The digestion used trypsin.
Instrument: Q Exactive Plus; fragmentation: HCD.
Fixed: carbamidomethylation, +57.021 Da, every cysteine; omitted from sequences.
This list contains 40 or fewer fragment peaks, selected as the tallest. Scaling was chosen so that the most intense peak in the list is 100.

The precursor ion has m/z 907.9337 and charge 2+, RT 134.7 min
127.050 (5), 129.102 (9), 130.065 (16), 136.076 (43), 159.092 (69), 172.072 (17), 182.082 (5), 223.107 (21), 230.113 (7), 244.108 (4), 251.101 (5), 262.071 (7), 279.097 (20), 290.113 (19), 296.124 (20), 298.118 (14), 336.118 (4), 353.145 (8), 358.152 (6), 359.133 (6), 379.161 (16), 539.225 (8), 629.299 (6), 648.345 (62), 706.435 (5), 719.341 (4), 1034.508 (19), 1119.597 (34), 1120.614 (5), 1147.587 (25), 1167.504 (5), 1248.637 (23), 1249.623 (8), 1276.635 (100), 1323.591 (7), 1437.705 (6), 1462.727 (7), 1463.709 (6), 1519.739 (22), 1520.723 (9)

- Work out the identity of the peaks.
  y1 182.082, y2 296.124, y3 353.145, y4 539.225, y10 1167.504, b2 251.101, b3 379.161, b5 648.345, b9 1034.508, b10 1147.587, b11 1276.635, b12 1462.727, b13 1519.739, y2-NH3 279.097, y3-NH3 336.118, a2 223.107, a10 1119.597, a11 1248.637, internal GN 172.072, internal WG 244.108, internal WGN 358.152, internal PGTMIE 629.299, immonium Y 136.076, immonium W 159.092

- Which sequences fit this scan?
  #1 SYQLRPGTMIEWGNY | secure

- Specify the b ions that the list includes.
  b2, b3, b5, b9, b10, b11, b12 and b13.

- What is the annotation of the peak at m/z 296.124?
  The peak at m/z 296.124 is assigned to y2, which represents the last 2 residues (NY), charge 1+.